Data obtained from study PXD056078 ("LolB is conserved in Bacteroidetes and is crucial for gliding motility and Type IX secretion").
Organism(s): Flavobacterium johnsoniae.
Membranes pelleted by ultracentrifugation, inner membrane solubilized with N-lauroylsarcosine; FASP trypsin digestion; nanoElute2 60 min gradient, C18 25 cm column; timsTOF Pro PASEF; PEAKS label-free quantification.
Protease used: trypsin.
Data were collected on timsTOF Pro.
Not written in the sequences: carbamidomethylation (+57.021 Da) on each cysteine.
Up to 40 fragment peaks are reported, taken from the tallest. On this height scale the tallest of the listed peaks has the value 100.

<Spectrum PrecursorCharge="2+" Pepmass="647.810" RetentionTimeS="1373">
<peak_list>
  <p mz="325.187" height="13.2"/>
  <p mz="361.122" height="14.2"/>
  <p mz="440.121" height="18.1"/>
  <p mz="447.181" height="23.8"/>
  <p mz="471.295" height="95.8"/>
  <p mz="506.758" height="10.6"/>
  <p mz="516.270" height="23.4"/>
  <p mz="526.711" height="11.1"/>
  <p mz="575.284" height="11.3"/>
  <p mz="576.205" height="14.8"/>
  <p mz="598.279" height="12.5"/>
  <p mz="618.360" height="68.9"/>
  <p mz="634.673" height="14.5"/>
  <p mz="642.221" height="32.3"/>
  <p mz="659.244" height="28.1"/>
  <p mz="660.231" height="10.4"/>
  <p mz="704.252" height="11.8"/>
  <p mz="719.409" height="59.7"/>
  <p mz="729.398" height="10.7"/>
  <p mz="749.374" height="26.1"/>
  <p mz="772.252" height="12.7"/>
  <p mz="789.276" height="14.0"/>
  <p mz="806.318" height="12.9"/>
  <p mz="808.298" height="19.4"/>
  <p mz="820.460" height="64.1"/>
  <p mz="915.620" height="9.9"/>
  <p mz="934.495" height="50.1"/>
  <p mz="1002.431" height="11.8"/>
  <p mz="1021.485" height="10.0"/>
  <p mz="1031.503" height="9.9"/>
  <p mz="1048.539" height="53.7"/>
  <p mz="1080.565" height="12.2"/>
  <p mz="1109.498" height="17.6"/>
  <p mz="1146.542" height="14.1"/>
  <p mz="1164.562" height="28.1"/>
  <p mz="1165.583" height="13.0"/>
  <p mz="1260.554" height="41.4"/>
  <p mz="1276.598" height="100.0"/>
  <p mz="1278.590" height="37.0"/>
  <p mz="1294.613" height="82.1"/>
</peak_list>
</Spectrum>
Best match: MDNNTTFPVQK
Probability correct: 0.99
Also possible: -
Modifications: none | Chemical formula: C55H87N15O19S | Calculated mass: 1293.6023 Da | Explained intensity: 56% | Bonds covered: 6 of 10 | Observed mass: 1293.605 Da | Residues the ladder does not order: M1-D2, P8-K11
Peak identities:
325.187: internal PVQ
361.122: b3
471.295: y4
516.270: y9-NH3++
576.205: b5
618.360: y5
659.244: b6-H2O
660.231: b6-NH3
719.409: y6
806.318: b7-H2O
820.460: y7
934.495: y8
1002.431: b9-H2O
1031.503: y9-NH3
1048.539: y9
1146.542: y10-NH3
1294.613: precursor